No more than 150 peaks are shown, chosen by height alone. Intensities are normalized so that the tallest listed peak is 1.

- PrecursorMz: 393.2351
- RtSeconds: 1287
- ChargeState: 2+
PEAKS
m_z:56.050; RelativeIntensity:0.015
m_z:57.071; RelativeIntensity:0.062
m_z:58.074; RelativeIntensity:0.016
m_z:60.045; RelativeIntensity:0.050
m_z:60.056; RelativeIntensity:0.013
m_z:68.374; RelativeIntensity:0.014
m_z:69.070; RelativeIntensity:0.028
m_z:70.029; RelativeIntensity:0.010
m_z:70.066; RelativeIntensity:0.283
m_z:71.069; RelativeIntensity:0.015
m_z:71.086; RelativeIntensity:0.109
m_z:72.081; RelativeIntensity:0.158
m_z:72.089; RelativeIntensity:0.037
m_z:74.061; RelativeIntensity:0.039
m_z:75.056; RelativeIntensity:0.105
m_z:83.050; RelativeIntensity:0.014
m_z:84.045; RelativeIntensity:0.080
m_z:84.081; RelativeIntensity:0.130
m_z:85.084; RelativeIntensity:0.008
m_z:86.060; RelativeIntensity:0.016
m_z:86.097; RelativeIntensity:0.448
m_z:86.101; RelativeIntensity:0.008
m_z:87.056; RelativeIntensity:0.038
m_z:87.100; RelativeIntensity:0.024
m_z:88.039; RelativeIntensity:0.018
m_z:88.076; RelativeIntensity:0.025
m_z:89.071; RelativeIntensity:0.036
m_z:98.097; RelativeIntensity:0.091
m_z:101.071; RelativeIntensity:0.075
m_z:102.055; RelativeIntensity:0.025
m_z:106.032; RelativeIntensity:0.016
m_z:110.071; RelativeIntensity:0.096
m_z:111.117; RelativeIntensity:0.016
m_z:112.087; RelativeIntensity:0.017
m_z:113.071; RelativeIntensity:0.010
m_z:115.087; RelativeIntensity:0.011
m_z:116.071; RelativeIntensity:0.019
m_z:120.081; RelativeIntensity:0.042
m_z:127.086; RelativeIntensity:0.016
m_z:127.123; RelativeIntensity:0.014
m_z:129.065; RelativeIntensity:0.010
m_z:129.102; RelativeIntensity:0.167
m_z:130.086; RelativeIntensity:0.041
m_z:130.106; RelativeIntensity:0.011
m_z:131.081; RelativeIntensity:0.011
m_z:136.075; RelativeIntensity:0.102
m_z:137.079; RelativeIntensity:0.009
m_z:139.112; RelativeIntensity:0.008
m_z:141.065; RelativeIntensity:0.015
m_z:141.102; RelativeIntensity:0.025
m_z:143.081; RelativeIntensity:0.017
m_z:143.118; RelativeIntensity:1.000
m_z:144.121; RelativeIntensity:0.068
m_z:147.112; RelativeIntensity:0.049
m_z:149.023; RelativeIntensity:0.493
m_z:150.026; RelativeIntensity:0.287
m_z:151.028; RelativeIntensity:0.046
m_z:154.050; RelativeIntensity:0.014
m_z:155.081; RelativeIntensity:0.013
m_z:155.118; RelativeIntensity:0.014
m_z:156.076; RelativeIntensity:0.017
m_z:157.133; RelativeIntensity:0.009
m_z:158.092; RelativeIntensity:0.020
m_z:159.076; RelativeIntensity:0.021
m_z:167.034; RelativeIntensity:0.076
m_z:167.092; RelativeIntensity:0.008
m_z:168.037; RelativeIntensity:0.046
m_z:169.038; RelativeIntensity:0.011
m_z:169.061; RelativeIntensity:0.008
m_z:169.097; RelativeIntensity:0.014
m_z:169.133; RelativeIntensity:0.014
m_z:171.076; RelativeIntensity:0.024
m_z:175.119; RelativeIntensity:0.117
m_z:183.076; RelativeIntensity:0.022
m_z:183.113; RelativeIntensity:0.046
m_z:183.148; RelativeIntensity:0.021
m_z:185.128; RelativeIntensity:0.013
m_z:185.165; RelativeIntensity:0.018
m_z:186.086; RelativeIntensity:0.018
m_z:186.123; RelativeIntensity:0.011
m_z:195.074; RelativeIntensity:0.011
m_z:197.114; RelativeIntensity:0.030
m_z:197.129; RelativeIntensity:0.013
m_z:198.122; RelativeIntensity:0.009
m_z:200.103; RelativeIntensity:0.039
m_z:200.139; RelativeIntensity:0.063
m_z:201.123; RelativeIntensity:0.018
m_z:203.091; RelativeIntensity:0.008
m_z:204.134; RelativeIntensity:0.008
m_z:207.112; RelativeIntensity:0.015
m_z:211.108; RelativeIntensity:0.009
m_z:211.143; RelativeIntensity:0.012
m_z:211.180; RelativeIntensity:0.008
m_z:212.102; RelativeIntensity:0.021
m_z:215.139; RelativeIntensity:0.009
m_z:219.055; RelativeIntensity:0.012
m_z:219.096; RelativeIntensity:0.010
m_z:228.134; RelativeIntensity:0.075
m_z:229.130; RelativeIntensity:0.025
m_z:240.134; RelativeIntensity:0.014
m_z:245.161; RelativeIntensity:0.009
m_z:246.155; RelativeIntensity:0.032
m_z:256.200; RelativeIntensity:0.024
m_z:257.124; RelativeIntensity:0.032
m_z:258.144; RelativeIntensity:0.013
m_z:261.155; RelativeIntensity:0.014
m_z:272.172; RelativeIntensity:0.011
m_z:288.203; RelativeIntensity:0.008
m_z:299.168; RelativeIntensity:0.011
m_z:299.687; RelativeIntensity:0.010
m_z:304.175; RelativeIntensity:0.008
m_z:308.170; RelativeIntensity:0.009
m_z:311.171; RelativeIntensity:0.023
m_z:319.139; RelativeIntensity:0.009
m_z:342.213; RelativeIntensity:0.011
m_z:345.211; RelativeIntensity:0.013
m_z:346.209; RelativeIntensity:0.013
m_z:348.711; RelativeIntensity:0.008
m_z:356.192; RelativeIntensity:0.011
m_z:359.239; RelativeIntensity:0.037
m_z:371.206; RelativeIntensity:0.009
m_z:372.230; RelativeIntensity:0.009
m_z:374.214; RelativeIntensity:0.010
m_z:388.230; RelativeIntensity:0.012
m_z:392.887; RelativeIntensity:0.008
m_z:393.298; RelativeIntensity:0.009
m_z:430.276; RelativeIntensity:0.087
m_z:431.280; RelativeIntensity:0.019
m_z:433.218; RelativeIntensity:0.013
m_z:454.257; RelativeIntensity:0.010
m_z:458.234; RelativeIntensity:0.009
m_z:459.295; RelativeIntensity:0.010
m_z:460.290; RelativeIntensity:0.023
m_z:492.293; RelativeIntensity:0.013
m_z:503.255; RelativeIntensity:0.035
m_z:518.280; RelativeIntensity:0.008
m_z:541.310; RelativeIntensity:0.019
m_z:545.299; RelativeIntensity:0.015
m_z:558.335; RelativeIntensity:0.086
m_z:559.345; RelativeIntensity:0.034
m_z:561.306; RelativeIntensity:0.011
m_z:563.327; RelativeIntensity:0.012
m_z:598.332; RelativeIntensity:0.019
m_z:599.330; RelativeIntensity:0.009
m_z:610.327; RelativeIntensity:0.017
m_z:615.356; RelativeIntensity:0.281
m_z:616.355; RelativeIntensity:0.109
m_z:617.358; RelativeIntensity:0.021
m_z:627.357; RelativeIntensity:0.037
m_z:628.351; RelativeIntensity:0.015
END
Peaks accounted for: 175.12 y1+ +R | 246.16 y2+ +A | 359.24 y3+ +I | 430.28 y4+ +A | 558.34 y5+ +Q | 615.36 y6+ +G | 228.13 b2+ +[Carbamidomethyl]-IG | 356.19 b3+ +Q | 158.09 y1-NH3+ | 229.13 y2-NH3+ | 342.21 y3-NH3+ | 541.31 y5-NH3+ | 598.33 y6-NH3+ | 143.12 a1+ | 200.14 a2+ | 157.13 AI-CO internal | 185.13 AI internal | 186.09 GQ internal | 200.10 QA internal | 257.12 GQA internal | 84.05 immonium Q-NH3 | 86.10 immonium L/I | 101.07 immonium Q | 112.09 immonium R-NH3 | 87.10 immonium L/I M+1 | 144.12 a1+ M+1 | 431.28 y4+ M+1 | 599.33 y6-NH3+ M+1 | 616.36 y6+ M+1 | 617.36 y6+ M+2
Candidates:
* [Carbamidomethyl]-IGQAIAR (probable)
Formula: C33H60N12O10
Calculated monoisotopic mass: 784.4555 Da
Intensity explained: 42%
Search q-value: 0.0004
Measured neutral mass: 784.456 Da
Residues the ladder does not order: none

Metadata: Recorded for this sample: genotype: wild type; material: liver. The sample was digested using trypsin. Fragment ions were generated by HCD.